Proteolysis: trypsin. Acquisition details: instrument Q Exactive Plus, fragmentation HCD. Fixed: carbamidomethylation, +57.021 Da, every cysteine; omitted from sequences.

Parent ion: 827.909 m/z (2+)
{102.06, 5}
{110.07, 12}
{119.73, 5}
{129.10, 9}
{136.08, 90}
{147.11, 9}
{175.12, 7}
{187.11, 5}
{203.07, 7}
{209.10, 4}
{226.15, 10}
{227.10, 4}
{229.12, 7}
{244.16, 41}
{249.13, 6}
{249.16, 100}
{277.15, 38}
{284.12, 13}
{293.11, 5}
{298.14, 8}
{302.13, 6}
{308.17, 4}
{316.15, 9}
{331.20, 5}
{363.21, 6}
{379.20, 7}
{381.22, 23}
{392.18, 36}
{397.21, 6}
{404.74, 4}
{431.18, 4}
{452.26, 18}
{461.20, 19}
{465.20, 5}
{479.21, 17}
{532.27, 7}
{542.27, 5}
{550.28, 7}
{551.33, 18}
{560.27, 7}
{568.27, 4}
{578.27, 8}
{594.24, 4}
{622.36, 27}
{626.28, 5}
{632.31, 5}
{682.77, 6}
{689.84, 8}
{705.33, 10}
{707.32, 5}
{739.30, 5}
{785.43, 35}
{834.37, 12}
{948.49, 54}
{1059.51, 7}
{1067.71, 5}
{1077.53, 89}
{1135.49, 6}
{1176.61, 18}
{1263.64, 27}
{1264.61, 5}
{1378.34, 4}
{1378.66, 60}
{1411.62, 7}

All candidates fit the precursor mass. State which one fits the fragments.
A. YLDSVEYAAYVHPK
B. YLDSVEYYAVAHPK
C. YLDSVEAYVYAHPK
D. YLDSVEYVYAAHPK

YLDSVEYYAVAHPK, labeled B. The b and y ions that match come to 16 for A, 19 for B, 16 for C and 17 for D.

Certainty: secure, 99%
Matched peaks: y1 (147.11) | y2 (244.16) | y3 (381.22) | y4 (452.26) | y5 (551.33) | y6 (622.36) | y7 (785.43) | y8 (948.49) | y9 (1077.53) | y10 (1176.61) | y11 (1263.64) | y11^2 (632.31) | y12 (1378.66) | y12^2 (689.84) | b2 (277.15) | b3 (392.18) | b4 (479.21) | b5 (578.27) | b6 (707.32) | y1-H2O (129.10) | y2-H2O (226.15) | y3-H2O (363.21) | b4-H2O (461.20) | b5-H2O (560.27) | a2 (249.16) | a5 (550.28) | int SV (187.11) | int DS (203.07) | int AH (209.10) | int LD (229.12) | int DSV-H2O (284.12) | int EY (293.11) | int LDS-H2O (298.14) | int DSV (302.13) | int VAH (308.17) | int LDS (316.15) | int DSVE (431.18) | imm(E) (102.06) | imm(H) (110.07) | imm(Y) (136.08)